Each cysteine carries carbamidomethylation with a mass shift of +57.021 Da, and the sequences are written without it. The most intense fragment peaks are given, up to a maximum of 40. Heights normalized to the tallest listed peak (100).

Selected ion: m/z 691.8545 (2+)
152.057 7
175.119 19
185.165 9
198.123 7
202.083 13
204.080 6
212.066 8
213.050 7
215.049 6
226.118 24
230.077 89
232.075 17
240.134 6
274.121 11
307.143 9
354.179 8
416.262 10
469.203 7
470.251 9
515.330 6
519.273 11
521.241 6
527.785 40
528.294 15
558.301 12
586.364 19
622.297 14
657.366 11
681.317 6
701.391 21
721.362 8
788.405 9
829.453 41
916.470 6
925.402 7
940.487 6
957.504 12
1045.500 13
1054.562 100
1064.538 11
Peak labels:
* 175.119 = y1 +R
* 416.262 = y4 +AVA
* 515.330 = y5 +V
* 586.364 = y6 +A
* 701.391 = y7 +D
* 829.453 = y8 +Q
* 957.504 = y9 +Q
* 1054.562 = y10 +P
* 527.785 = y10 2+
* 230.077 = b2 +DN
* 940.487 = y9-NH3
* 470.251 = y9-H2O 2+
* 519.273 = y10-NH3 2+
* 212.066 = b2-H2O
* 213.050 = b2-NH3
* 202.083 = a2
* 198.123 = internal-PQ-CO
* 226.118 = internal-PQ
* 354.179 = internal-PQQ
* 469.203 = internal-PQQD
Top hit: DNVPQQDAVAVAR
Confidence: 0.99
Competing matches: nothing close
PTMs: none | Theoretical neutral mass: 1381.6950 Da | Bond coverage: 9 of 12 | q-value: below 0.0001 | Species: Cupriavidus metallidurans | Precursor neutral mass: 1381.694 Da | Residues whose order the peaks leave open: D1-N2, A10-A12

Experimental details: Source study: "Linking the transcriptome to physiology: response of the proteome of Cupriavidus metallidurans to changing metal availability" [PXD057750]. The sample was prepared from Cupriavidus metallidurans CH34. Conditions of this sample: medium: Tris-buffered mineral salt medium with sodium gluconate. The digestion used trypsin. The mass spectrometer used was Orbitrap Exploris 480, with HCD as the fragmentation method.